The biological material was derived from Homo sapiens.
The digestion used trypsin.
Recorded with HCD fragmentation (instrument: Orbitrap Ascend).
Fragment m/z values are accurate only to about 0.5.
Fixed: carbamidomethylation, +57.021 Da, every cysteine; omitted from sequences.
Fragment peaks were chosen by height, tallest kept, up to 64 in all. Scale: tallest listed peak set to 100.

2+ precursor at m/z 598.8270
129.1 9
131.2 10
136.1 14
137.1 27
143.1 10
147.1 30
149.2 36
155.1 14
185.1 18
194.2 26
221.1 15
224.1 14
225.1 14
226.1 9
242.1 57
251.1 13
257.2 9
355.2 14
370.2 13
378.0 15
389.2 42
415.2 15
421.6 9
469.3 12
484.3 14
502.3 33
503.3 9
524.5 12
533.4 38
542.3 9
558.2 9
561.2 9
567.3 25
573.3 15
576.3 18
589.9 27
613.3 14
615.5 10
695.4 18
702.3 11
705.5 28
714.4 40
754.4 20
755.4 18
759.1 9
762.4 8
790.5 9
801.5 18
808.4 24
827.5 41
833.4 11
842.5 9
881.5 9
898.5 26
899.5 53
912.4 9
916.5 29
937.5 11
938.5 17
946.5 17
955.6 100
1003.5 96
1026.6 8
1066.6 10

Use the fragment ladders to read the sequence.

Precursor (2+) at m/z 598.8270: neutral mass 1195.639 Da.

y series read C-terminus first; origin at water plus a proton (19.018):
y ion 185.1: +166.1 = an unassigned stretch
y ion 355.2: +170.1 = a gap consistent with A + V, or G + L/I
y ion 484.3: +129.1 = E
y ion 613.3: +129.0 = E
y ion 714.4: +101.1 = T
y ion 827.5: +113.1 = L/I
y ion 955.6: +128.1 = K/Q
From the end of the y ladder to the whole peptide (MH+): 241.0 = a gap consistent with K/Q + L/I

Beginning at a proton (1.007), read the b ions from the N-terminus:
b ion 370.2: +369.2 = an unassigned stretch
b ion 842.5: +472.3 = an unassigned stretch
From the last b ion to the whole peptide (MH+ - H2O): 336.1 = an unassigned stretch

Putting the steps together: [gap 241.0](K/Q)LTEE[gap 170.1][gap 166.1]. This is not a full sequence. I and L are not distinguished.

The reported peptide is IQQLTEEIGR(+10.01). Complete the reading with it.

IQ accounts for the 241.0 gap (calc. 241.143).
IG accounts for the 170.1 gap (calc. 170.106).
R(+10.01) accounts for the 166.1 gap (calc. 166.109).
The peptide's calculated mass is 1195.644 Da.

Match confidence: high
Fragment matches:
- 955.6: y8
- 242.1: y2 or b2
- 827.5: y7
- 714.4: y6
- 589.9: prec-H2O^2
- 567.3: b5-NH3
- 185.1: y1
- 695.4: b6-H2O
- 938.5: b8-NH3 or y8-NH3
- 224.1: b2-H2O or y2-H2O
- 484.3: y4
- 613.3: y5
- 355.2: y3
- 370.2: b3
- 937.5: b8-H2O or y8-H2O
- 1066.6: y9-NH3
- 842.5: b7